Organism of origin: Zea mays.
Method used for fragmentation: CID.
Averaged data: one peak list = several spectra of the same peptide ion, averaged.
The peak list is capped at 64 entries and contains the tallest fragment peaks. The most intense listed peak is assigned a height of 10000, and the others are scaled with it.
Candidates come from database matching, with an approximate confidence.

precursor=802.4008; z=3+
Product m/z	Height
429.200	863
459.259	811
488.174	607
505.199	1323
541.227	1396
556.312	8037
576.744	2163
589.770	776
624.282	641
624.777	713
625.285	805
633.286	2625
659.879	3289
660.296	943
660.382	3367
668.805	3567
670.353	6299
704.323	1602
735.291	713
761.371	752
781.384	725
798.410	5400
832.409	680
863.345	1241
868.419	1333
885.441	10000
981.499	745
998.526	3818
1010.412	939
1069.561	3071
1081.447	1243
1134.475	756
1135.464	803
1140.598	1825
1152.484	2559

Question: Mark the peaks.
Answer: y(4) 459.259; y(5) +P 556.312; y(6) +N 670.353; y(7) +Q 798.410; y(8) +S 885.441; y(9) +L 998.526; y(10) +A 1069.561; y(11) +A 1140.598; b(5) 505.199; b(7) +TE 735.291; b(8) +Q 863.345; b(9) +F 1010.412; b(10) +A 1081.447; b(11) +A 1152.484; y(7)-NH3 781.384; y(8)-NH3 868.419; y(9)-NH3 981.499; b(5)-NH3 488.174; b(11)-H2O 1134.475; b(11)-NH3 1135.464

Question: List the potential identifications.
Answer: {"SATNMTEQFAALAALSQNPGQVR": 0.99}